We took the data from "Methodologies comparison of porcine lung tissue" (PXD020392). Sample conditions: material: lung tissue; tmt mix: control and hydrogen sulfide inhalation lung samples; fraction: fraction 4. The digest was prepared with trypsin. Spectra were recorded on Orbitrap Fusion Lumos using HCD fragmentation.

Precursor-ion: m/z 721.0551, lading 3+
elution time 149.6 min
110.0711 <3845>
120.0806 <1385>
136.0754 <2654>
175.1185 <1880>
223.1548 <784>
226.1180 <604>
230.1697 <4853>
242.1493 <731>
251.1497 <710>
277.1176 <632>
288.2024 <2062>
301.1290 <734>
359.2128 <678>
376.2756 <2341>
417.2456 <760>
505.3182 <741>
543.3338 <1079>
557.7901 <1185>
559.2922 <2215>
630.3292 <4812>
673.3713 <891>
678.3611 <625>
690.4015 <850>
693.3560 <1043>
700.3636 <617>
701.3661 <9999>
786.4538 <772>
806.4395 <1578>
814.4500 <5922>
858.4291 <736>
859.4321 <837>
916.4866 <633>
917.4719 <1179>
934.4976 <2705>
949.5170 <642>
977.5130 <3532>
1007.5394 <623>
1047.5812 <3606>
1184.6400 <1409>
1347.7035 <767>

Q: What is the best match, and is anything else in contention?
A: [TMT6plex]-EAEAAIYHLQLFEELR
Reliability: 99%

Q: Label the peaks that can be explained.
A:
110.0711,immonium H
120.0806,immonium F
136.0754,immonium Y
175.1185,y1
223.1548,internal HL-28
230.1697,tag ion
242.1493,internal LQ
251.1497,internal HL
277.1176,internal FE
288.2024,y2
301.1290,internal YH
359.2128,b1
417.2456,y3
557.7901,b8(2+)
559.2922,b3
630.3292,b4
673.3713,a5
678.3611,b10(2+)
693.3560,y5
701.3661,b5
786.4538,a6
806.4395,y6
814.4500,b6
916.4866,y7-18
917.4719,y7-17
934.4976,y7
949.5170,a7
977.5130,b7
1047.5812,y8
1184.6400,y9
1347.7035,y10

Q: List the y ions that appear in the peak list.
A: y1, y2, y3, y5, y6, y7, y8, y9 and y10.

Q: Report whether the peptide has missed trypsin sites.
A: Zero missed sites.

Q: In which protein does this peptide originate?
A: Pyruvate kinase (PKM, A0A0B8S031), residues 384 to 399.

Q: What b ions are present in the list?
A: b1, b3, b4, b5, b6, b7, b8 and b10.